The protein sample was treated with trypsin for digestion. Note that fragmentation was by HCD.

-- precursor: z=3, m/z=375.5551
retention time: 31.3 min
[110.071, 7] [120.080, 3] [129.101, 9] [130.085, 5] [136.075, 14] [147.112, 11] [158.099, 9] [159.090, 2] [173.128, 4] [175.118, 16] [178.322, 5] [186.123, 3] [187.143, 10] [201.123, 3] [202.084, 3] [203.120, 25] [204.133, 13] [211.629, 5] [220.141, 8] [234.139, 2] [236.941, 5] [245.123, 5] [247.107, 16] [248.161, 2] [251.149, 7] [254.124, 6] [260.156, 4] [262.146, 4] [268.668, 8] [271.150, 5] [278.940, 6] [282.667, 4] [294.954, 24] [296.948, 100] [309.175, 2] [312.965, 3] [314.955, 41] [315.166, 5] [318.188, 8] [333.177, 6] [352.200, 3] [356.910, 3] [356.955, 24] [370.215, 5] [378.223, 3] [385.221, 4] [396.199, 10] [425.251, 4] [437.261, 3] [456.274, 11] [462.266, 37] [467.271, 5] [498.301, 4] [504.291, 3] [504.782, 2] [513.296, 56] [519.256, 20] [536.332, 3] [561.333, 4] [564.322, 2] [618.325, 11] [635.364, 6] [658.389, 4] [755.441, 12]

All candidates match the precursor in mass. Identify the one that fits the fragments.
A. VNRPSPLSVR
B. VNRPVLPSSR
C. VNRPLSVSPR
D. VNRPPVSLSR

Best fit: D
The b and y ion matches total 9 for A, 10 for B, 9 for C and 14 for D.

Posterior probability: 0.99
Assignments: 513.296 (y9++) | 462.266 (y4) | 175.118 (y1) | 755.441 (y7) | 456.274 (y8++) | 467.271 (b4) | 370.215 (b3) | 245.123 (y2-NH3) | 262.146 (y2) | 282.667 (b5++) | 658.389 (y6) | 561.333 (y5) | 504.291 (y9-H2O++) | 378.223 (y7++) | 536.332 (a5) | 186.123 (a2) | 234.139 (b4++) | 504.782 (y9-NH3++) | 564.322 (b5)